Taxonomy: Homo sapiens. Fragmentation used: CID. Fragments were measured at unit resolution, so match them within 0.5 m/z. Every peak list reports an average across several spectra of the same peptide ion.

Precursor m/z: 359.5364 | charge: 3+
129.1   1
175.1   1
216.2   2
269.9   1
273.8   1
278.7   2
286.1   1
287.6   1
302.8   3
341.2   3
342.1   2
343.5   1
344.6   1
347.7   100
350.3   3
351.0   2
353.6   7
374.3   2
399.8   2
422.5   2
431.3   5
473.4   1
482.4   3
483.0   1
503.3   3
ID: SKIGSTENLK
Confidence: very likely, 90%
Calculated mass: 1075.5873 Da; Protein's organism: Homo sapiens; Residues the ladder does not order: S1-K2, I3-S5, N8-K10
Explained peaks:
302.8: y5++
374.3: y3+
431.3: y8++
503.3: y4+